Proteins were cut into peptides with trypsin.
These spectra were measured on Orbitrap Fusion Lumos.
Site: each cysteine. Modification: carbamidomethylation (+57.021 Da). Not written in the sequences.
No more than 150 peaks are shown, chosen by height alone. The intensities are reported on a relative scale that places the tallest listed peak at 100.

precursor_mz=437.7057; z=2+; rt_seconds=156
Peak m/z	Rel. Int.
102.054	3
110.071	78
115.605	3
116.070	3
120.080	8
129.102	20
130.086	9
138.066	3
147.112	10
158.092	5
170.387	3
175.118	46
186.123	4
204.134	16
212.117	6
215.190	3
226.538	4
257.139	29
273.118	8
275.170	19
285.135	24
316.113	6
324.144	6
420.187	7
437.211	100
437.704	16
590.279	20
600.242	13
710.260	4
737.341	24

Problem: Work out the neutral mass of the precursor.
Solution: Using (m/z − 1.00728) × 2, the mass is 873.397 Da.

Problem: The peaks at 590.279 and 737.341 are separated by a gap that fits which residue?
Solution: They sit 147.062 apart, and that matches phenylalanine (F) (residue mass 147.068).

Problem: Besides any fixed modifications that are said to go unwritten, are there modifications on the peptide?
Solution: No, none to report.

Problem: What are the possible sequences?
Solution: {"HFGEEAGK": "confident, 99%"}

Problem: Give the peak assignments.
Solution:
y1 147.112
y2 204.134
y3 275.170
y6 590.279
y7 737.341
b2 285.135
b5 600.242
y1-H2O 129.102
y1-NH3 130.086
y2-H2O 186.123
b3-H2O 324.144
a2 257.139
parent++ 437.704
int GEE 316.113
E immonium 102.054
H immonium 110.071
F immonium 120.080

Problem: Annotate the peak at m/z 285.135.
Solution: It is b2 at m/z 285.135: the first 2 residues (HF), charge 1+.

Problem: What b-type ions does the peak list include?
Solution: b2 and b5.